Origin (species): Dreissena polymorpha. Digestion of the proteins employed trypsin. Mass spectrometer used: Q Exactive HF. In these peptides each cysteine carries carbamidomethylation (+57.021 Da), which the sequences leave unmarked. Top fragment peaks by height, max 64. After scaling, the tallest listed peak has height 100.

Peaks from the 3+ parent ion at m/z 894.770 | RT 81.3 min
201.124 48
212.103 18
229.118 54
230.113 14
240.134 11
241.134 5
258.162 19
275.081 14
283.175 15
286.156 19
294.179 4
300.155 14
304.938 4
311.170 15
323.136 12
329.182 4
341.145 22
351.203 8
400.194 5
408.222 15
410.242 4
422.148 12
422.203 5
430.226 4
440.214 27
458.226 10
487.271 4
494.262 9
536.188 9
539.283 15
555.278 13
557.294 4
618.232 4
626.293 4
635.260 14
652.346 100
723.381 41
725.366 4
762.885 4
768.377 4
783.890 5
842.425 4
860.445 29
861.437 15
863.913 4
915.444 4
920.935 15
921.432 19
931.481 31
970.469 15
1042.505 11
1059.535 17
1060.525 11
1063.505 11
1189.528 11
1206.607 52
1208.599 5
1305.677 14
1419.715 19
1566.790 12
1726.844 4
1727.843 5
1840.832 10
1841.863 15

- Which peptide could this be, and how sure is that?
  #1 VEAGTVWVNCFNVFQAHAPFGGFK [very strong]

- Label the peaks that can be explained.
  a(2): 201.124
AGT-H2O internal: 212.103
b(2): 229.118
AGT internal: 230.113
VW-CO internal: 258.162
NC internal: 275.081
VW internal: 286.156
y(2): 294.179
b(3): 300.155
AGTV internal: 329.182
y(3): 351.203
y(4): 408.222
NCF internal: 422.148
b(5)-H2O: 440.214
b(5): 458.226
b(6)-H2O: 539.283
b(6): 557.294
y(6): 652.346
y(7): 723.381
b(7)-H2O: 725.366
y(14)^2+: 783.890
y(8): 860.445
y(15)^2+: 863.913
y(16)^2+: 920.935
y(16)^2+ 13C: 921.432
y(9): 931.481
y(17)^2+: 970.469
y(10)-NH3: 1042.505
y(10): 1059.535
y(18)^2+: 1063.505
y(11): 1206.607
y(12): 1305.677
y(13): 1419.715
y(14): 1566.790